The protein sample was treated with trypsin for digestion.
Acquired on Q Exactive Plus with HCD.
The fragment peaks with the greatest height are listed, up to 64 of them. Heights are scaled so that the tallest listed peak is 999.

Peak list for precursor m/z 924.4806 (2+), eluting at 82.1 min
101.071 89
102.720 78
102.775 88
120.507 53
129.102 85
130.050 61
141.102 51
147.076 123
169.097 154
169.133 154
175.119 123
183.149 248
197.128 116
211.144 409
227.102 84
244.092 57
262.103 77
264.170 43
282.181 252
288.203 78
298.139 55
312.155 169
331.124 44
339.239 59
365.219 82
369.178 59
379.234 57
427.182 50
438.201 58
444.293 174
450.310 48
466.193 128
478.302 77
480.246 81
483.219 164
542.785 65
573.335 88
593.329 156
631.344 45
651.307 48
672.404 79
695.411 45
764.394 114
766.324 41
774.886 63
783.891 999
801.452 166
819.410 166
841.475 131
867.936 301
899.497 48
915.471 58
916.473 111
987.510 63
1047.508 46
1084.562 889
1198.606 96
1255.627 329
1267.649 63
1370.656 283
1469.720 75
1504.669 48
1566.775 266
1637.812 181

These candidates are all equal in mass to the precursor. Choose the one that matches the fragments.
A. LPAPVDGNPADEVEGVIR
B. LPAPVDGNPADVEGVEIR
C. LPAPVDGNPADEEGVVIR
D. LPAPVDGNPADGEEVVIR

Option: A; peptide: LPAPVDGNPADEVEGVIR.

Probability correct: 99%
Peak assignments:
141.102: int PA-28
169.097: int PA
169.133: int PV-28
175.119: y1
183.149: a2
197.128: int PV
211.144: b2
264.170: b3-18
282.181: b3
288.203: y2
312.155: int PVD
365.219: int PAPV
369.178: int PVDG
379.234: b4
444.293: y4
450.310: a5
478.302: b5
480.246: int PAPVD
483.219: int PVDGN
542.785: y10^2+
573.335: y5
593.329: b6
672.404: y6
764.394: b8
774.886: y15-18^2+
783.891: y15^2+
801.452: y7
819.410: y16^2+
867.936: y17^2+
915.471: prec-18^2+
916.473: y8
987.510: y9
1047.508: b11
1084.562: y10
1198.606: y11
1255.627: y12
1370.656: y13
1469.720: y14
1566.775: y15
1637.812: y16